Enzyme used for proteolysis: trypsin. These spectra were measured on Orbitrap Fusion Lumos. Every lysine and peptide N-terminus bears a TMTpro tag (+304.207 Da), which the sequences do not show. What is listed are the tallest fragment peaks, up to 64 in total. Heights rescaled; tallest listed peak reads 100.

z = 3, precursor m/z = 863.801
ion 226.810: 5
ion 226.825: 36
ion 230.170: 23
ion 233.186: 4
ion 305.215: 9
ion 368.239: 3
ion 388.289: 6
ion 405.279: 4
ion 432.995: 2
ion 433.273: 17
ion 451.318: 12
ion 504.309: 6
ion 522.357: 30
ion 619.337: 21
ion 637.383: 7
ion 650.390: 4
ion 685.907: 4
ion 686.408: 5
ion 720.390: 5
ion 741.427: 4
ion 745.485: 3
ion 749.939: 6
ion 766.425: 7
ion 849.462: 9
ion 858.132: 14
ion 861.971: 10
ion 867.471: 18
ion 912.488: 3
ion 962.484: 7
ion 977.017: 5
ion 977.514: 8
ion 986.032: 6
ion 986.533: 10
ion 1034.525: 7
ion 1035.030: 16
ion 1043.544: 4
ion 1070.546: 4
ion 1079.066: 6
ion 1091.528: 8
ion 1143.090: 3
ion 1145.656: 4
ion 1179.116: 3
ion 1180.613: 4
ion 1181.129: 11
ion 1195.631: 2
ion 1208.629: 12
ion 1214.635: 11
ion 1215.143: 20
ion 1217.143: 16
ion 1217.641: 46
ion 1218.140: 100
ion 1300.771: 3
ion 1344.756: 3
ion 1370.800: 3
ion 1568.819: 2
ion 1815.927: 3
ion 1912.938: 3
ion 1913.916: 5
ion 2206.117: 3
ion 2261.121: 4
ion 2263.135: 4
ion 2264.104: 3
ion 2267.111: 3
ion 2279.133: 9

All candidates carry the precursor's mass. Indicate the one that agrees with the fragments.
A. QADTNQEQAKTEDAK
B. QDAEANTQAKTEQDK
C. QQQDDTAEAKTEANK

Which one? A, QADTNQEQAKTEDAK. The matched b and y ions number 22 for A, 6 for B and 6 for C.

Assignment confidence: high, 99%
Marked peaks:
  305.215 intact tag
  405.279 a1
  433.273 b1
  451.318 y1
  504.309 b2
  522.357 y2
  619.337 b3
  637.383 y3
  650.390 y6^2
  685.907 y7^2
  686.408 y7^2+i
  720.390 b4
  741.427 y8-17^2
  749.939 y8^2
  766.425 y4
  849.462 y5-18
  858.132 prec-17^3
  861.971 b10^2
  867.471 y5
  912.488 b11^2
  962.484 b6
  977.017 b12^2
  977.514 y12-17^2
  986.032 y12^2
  986.533 y12^2+i
  1034.525 b13^2
  1035.030 y13-17^2
  1043.544 y13^2
  1070.546 y14-17^2
  1079.066 y14^2
  1091.528 b7
  1370.800 y7